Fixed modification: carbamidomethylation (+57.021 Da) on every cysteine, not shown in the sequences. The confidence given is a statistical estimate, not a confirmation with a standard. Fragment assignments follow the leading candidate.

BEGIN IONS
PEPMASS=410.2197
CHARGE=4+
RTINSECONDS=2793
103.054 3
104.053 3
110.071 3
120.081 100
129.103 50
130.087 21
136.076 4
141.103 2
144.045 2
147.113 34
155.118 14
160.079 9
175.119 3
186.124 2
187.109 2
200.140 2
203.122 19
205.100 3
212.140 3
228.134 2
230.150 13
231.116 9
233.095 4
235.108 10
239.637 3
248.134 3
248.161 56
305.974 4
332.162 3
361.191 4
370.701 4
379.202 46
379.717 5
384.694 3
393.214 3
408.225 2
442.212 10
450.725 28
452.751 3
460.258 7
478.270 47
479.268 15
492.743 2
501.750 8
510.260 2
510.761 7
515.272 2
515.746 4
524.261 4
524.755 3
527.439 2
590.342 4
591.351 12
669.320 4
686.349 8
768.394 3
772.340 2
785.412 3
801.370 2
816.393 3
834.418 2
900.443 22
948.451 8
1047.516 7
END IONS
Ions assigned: 147.113: y1; 248.161: y2; 379.202: y3; 478.270: y4; 239.637: y4++; 591.351: y5; 200.140: b2; 686.349: b6; 785.412: b7; 393.214: b7++; 900.443: b8; 450.725: b8++; 1047.516: b9; 524.261: b9++; 129.103: y1-H2O; 130.087: y1-NH3; 230.150: y2-H2O; 361.191: y3-H2O; 460.258: y4-H2O; 669.320: b6-NH3; 768.394: b7-NH3; 384.694: b7-NH3++; 442.212: b8-NH3++; 515.746: b9-NH3++; 203.122: internal-VM-CO; 205.100: internal-MT-CO; 231.116: internal-VM; 233.095: internal-MT; 332.162: internal-VMT; 104.053: immonium M; 120.081: immonium F
Putative IDs:
1. KAKEDNVDFIVMTK [confident, 99%]
PTMs: none
Formula: C72H120N18O23S
Monoisotopic mass: 1636.8494 Da
Precursor mass error: +0.2 ppm
Explained intensity: 78%
Bond coverage: 9 of 13
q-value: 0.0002
Precursor neutral mass: 1636.850 Da
Stretches of unproven order: K1-A2, K3-N6

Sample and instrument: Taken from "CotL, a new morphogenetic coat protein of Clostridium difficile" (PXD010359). Sample from Clostridioides difficile 630. Recorded for this sample: strain: 630; material: spores; extract: total spore proteins, urea 8 M. Peptides were produced with trypsin as the protease. The instrument in this experiment was Q Exactive HF; ions were fragmented by HCD.